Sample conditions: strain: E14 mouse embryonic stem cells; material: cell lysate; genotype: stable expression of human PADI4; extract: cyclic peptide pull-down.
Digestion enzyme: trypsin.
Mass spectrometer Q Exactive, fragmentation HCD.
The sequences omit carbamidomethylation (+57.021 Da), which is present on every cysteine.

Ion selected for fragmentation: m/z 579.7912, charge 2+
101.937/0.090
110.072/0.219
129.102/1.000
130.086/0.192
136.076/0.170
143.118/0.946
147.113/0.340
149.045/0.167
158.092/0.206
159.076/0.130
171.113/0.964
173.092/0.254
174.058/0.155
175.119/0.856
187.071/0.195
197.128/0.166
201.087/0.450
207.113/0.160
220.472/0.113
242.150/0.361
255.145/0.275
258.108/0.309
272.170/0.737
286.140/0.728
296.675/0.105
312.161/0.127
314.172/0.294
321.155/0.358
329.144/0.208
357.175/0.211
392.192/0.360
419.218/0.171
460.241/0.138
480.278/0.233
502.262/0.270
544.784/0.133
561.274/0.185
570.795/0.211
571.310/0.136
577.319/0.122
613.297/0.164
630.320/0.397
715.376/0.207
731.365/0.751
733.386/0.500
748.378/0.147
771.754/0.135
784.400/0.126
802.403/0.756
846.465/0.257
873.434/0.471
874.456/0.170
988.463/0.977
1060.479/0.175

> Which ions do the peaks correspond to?
988.463 [y9], 171.113 [b2], 143.118 [a2], 175.119 [y1], 802.403 [y7], 731.365 [y6], 272.170 [y2], 286.140 [b3], 873.434 [y8], 630.320 [y5], 258.108 [internal ADA], 255.145 [y2-NH3], 502.262 [y4], 173.092 [internal AT], 357.175 [b4], 329.144 [internal ADAA], 158.092 [y1-NH3], 187.071 [internal AD], 613.297 [y5-NH3], 159.076 [internal AD-CO], 784.400 [y7-H2O]

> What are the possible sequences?
1) VADAATQTEPR [high, 99%]

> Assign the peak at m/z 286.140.
m/z 286.140 corresponds to b3, i.e. the first 3 residues (VAD), charge 1+.